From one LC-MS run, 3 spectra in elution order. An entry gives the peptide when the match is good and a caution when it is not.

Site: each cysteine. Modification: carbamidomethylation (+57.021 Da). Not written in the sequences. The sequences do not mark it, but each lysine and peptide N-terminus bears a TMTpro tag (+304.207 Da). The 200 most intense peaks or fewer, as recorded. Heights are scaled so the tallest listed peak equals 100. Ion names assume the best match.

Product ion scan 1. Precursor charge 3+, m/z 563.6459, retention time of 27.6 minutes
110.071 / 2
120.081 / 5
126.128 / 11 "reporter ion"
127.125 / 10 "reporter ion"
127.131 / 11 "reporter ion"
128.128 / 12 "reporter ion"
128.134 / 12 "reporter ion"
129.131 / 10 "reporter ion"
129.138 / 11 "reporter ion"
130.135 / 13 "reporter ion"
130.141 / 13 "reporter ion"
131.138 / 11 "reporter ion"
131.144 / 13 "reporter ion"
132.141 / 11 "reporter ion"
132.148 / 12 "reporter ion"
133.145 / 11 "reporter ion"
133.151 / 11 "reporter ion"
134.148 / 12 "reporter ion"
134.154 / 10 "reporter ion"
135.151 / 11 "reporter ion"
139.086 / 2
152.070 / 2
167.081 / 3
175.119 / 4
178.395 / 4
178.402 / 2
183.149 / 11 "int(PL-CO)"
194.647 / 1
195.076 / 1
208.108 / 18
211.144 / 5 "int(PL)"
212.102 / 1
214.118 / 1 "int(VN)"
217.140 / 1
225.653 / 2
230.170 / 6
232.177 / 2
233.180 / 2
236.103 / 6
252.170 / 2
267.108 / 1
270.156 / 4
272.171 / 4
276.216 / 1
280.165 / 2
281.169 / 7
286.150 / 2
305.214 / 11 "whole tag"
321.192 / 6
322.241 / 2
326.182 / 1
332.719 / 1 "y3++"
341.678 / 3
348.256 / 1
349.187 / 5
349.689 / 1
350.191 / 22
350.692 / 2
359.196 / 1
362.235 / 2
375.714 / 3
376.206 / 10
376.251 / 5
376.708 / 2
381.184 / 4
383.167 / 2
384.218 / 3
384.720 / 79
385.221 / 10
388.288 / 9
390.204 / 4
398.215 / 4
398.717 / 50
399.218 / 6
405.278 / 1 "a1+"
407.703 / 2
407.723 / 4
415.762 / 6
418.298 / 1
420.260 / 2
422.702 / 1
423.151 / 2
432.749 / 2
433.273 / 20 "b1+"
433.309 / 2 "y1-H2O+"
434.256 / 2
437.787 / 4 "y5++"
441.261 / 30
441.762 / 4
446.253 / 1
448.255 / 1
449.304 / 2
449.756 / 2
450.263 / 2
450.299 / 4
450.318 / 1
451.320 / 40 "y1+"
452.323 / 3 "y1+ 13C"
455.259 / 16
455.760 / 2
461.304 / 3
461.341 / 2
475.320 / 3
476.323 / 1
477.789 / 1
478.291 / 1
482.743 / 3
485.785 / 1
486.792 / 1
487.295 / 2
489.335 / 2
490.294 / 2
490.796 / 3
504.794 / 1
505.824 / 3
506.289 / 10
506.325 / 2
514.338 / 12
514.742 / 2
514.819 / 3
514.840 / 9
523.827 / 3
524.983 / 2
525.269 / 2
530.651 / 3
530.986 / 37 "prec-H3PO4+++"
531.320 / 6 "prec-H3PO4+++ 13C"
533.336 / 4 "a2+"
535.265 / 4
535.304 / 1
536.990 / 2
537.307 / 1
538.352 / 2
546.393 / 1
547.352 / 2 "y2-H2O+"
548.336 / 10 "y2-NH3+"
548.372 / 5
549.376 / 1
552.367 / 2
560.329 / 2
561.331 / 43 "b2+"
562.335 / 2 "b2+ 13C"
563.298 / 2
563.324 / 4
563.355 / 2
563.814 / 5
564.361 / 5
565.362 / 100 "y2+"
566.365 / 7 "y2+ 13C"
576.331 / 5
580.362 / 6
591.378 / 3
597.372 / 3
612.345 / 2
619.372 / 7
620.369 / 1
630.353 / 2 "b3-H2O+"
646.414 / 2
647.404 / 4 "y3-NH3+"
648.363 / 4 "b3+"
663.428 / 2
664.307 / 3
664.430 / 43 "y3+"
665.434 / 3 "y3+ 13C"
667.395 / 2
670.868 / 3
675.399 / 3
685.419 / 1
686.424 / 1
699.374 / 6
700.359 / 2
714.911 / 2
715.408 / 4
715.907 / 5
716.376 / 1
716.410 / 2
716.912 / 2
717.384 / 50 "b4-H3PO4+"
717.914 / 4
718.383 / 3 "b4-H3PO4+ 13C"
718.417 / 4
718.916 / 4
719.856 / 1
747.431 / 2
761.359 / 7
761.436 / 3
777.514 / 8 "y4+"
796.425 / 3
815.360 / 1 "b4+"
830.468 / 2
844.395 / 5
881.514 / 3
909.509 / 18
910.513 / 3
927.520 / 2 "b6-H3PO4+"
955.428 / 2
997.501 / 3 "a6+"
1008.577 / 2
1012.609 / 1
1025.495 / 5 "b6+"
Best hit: QQSS[+79.9663]PLVNK
Conf.: 98%

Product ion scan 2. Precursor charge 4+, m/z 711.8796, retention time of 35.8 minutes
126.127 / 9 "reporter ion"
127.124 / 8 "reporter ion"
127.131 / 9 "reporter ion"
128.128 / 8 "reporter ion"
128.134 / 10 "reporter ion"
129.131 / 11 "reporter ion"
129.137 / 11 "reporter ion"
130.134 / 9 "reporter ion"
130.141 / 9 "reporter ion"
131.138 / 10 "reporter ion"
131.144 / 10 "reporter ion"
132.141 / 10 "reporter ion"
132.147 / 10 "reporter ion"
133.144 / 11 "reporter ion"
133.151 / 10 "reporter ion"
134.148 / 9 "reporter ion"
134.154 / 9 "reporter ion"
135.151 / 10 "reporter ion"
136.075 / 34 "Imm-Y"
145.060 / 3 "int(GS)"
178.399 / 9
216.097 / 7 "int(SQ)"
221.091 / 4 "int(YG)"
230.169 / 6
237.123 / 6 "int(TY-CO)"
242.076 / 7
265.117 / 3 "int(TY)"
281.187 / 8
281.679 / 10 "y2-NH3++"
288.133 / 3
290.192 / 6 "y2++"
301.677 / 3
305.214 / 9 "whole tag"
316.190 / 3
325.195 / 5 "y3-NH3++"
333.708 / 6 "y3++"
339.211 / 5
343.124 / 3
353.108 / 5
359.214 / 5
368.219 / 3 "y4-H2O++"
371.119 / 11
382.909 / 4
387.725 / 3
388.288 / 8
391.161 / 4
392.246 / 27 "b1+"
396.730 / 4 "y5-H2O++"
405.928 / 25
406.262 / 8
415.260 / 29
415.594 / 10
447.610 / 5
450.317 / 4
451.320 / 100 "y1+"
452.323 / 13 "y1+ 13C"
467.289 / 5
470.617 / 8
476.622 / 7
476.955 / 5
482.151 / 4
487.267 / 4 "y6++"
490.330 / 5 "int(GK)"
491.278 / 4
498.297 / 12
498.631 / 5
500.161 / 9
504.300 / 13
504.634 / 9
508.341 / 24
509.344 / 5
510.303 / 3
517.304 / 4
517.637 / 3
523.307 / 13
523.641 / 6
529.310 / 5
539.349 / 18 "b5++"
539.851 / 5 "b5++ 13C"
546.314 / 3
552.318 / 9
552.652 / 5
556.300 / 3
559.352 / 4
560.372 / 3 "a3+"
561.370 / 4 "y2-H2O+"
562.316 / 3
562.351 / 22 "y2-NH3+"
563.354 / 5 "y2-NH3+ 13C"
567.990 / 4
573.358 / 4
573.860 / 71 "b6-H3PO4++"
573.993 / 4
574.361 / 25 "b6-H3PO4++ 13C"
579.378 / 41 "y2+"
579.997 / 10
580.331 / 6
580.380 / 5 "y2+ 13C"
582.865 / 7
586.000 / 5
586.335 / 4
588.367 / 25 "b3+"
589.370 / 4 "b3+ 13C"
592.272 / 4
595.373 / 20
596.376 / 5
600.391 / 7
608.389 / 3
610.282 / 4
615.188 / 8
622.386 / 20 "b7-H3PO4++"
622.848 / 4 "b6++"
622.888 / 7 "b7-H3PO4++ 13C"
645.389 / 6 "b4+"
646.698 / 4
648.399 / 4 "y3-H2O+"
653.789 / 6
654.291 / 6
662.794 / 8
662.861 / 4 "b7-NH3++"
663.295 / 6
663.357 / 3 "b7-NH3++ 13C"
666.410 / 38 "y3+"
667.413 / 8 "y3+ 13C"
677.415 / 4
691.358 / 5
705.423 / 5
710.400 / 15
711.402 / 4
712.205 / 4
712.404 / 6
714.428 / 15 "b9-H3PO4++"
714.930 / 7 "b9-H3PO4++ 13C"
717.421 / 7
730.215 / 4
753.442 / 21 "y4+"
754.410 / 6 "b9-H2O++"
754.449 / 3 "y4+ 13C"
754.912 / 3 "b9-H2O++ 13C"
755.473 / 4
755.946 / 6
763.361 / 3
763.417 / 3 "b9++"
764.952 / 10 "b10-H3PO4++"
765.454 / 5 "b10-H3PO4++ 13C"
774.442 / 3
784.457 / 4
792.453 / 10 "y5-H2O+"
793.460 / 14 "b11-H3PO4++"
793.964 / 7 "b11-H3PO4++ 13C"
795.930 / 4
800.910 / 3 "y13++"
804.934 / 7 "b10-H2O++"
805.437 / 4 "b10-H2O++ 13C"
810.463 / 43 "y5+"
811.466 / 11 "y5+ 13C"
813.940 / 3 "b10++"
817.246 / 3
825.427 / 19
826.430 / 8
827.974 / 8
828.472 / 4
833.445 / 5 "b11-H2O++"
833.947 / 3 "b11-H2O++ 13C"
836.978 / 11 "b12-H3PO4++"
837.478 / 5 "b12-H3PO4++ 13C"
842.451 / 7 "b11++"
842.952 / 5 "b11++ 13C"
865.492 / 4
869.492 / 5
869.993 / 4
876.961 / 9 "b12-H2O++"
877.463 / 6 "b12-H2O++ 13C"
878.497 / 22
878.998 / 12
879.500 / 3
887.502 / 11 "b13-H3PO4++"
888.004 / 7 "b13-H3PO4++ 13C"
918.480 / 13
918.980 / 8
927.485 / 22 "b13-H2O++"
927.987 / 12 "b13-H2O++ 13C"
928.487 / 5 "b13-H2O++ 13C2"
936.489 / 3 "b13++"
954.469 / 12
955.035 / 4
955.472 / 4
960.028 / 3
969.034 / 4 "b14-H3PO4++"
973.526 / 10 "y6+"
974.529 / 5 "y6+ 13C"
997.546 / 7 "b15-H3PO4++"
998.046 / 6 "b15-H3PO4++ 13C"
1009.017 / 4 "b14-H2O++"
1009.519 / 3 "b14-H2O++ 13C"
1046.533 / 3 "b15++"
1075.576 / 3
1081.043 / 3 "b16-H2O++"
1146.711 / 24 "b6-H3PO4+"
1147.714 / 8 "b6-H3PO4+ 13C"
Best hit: SPVGKS[+79.9663]PPSTGSTYGSSQK
Conf.: 99%

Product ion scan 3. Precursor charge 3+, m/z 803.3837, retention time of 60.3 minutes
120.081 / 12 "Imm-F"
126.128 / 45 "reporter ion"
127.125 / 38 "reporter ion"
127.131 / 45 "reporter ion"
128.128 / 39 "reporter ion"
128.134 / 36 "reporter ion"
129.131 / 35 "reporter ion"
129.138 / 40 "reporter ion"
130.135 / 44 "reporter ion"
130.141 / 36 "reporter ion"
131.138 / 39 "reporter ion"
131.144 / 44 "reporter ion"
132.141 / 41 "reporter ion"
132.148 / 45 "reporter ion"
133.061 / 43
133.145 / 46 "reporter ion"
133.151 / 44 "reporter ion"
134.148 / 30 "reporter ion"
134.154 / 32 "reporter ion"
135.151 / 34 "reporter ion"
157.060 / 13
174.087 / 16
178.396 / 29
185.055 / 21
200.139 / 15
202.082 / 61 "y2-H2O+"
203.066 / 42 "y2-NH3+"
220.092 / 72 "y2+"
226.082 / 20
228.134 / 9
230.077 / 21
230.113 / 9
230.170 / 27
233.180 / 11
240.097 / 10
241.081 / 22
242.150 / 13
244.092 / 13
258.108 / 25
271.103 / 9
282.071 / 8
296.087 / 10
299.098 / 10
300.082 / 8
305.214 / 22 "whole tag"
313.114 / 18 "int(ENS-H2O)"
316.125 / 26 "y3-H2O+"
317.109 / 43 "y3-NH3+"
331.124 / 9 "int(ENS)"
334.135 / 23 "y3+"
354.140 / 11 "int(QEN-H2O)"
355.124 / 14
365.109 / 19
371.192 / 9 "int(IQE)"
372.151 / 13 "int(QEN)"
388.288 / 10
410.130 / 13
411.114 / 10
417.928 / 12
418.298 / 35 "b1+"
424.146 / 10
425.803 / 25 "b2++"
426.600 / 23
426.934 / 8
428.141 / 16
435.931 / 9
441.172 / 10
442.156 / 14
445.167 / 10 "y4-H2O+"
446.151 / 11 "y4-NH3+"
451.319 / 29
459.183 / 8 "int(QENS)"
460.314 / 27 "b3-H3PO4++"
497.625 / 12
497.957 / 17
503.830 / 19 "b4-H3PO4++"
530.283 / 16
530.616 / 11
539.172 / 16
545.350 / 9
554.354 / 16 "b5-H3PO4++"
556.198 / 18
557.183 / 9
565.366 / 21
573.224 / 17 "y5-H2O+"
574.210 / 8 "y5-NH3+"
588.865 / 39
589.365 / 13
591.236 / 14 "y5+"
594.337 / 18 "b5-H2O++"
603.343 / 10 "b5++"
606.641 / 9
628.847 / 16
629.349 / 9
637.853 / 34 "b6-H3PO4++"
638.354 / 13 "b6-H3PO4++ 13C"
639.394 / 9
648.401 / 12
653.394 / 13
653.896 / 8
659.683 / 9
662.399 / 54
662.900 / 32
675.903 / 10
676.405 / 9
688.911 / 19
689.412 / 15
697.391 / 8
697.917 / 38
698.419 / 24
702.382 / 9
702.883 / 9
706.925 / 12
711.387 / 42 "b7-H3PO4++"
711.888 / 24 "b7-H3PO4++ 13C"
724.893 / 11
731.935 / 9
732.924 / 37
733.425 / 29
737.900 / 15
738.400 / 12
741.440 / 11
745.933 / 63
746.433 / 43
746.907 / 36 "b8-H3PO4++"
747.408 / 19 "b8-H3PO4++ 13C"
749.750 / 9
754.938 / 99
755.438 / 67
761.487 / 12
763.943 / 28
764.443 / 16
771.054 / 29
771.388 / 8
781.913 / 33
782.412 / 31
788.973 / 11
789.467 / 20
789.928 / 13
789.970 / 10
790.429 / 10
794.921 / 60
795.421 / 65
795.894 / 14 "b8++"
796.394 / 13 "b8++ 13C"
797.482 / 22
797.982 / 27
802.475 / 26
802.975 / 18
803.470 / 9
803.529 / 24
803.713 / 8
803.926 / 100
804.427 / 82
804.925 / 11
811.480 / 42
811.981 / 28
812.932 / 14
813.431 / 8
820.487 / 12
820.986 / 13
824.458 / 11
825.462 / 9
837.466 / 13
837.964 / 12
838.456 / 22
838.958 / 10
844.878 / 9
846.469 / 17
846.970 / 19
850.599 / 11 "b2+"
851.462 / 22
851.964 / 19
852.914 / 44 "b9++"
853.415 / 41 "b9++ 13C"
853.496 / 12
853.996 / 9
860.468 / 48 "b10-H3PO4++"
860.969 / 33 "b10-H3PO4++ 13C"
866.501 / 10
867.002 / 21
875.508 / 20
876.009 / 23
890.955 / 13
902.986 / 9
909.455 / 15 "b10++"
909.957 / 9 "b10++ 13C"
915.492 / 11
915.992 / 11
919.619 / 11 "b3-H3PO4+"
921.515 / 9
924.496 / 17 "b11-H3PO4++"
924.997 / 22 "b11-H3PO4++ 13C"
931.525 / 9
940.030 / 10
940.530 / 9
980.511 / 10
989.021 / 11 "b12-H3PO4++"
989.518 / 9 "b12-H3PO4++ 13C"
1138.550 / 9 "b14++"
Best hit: LKS[+79.9663]STS[+79.9663]FANIQENSN
Conf.: 60%
Competing matches: LKS[+79.9663]ST[+79.9663]SFANIQENSN - 25%; LKSS[+79.9663]TS[+79.9663]FANIQENSN - 10%

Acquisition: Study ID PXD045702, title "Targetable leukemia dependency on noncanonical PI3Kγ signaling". The sample was prepared from Homo sapiens. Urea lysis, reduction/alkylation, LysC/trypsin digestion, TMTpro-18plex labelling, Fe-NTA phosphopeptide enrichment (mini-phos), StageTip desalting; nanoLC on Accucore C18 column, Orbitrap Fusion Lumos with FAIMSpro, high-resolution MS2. Digestion enzyme: trypsin. Run on Orbitrap Fusion Lumos, fragmented with HCD.